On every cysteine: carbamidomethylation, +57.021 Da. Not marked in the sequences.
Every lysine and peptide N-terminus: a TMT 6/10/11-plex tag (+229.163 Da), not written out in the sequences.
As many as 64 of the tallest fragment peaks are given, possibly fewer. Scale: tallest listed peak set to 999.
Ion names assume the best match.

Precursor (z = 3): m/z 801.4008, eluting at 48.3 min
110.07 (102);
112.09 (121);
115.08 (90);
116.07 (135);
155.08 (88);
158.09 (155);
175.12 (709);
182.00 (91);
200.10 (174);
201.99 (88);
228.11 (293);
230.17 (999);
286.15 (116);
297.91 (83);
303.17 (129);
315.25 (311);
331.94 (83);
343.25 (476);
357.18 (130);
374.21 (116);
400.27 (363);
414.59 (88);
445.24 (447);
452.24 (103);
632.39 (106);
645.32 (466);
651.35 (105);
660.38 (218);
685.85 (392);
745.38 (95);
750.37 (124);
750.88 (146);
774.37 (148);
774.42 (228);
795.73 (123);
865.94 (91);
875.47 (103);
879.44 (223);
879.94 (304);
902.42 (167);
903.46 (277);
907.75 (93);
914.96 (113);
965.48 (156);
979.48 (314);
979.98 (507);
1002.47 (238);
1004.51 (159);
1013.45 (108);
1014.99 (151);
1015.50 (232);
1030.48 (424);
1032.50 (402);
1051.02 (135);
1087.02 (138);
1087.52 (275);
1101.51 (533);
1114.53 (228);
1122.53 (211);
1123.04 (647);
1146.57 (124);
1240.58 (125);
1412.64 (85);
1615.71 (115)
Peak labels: {"Imm-R-NH3": 112.09, "internal-GP": 155.08, "y_1-NH3": 158.09, "y_1": 175.12, "internal-AQ": 200.10, "cleaved tag": 230.17, "y_2-NH3": 286.15, "y_2": 303.17, "a_1": 315.25, "b_1": 343.25, "y_3-NH3": 357.18, "y_3": 374.21, "b_2": 400.27, "y_4": 445.24, "a_4": 632.39, "y_6": 645.32, "b_9^2": 651.35, "b_4": 660.38, "y_12^2": 685.85, "y_13^2": 750.37, "b_11^2": 750.88, "y_7": 774.37, "b_5": 774.42, "precursor-NH3^3": 795.73, "a_6": 875.47, "b_13^2": 879.44, "b_13^2+i": 879.94, "y_8": 902.42, "b_6": 903.46, "b_14^2": 914.96, "b_15^2": 979.48, "b_15^2+i": 979.98, "a_7": 1004.51, "y_9-NH3": 1013.45, "b_16^2": 1014.99, "b_16^2+i": 1015.50, "y_9": 1030.48, "b_7": 1032.50, "y_10": 1101.51, "y_11-NH3": 1240.58}
Peptide: LGPYNEELRAQQEAEAAQR
Estimated confidence: 99%
Modifications: only the fixed ones; Elemental formula: C99[13C]4H165N30[15N]O35; Theoretical neutral mass: 2401.2189 Da; Precursor error: -15.9 ppm; Intensity explained: 74%; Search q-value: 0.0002; Protein: Tubulin-folding cofactor B (Tbcb, Q9D1E6); Location: 130-148; Residues the ladder does not order: P3-Y4, L8-R9

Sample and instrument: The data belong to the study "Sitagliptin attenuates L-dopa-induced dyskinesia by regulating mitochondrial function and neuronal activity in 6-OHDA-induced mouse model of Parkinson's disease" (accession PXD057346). The analysed material came from Mus musculus. Conditions of this sample: run type: fraction series; material: striatum; mixed conditions: vehicle + L-dopa and sitagliptin + L-dopa; fraction: fraction 07. Peptides were generated by digestion with trypsin. Setup: Orbitrap Exploris 240, HCD.